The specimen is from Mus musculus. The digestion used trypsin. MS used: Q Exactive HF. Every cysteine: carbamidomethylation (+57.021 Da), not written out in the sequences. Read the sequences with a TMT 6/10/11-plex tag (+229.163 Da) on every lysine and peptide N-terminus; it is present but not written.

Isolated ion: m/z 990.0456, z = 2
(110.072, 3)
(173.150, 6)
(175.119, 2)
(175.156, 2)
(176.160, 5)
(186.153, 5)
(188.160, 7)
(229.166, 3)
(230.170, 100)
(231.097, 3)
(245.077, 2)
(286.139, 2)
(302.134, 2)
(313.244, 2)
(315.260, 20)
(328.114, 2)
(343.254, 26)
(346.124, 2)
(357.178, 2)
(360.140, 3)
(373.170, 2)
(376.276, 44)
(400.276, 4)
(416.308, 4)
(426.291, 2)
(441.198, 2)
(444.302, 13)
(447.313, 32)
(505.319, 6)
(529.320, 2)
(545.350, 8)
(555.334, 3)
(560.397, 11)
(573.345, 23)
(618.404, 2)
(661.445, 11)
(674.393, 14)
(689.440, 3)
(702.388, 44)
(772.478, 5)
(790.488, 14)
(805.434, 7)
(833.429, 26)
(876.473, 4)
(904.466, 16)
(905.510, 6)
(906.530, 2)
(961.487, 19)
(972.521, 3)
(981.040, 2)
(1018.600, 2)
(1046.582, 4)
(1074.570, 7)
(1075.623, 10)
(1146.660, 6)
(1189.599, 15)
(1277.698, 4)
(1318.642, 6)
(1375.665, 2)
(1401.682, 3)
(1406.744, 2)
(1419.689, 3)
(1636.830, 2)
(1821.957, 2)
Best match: IM[+15.9949]EVNELDTAELK (prob. 70%); none of these (prob. 30%)
Annotated peaks: 230.17 [tag ion] | 376.28 [y1] | 343.25 [b1] | 315.26 [a1] | 961.49 [b6] | 1189.60 [b8] | 790.49 [y5] | 1074.57 [b7] | 905.51 [y6] | 772.48 [y5-H2O] | 1046.58 [a7] | 689.44 [y4] | 555.33 [b3-CH4SO] | 1018.60 [y7] | 618.40 [y3] | 302.13 [int(TAE)] | 1636.83 [y12] | 981.04 [precursor-H2O²⁺] | 426.29 [b2-CH4SO] | 357.18 [int(NEL)]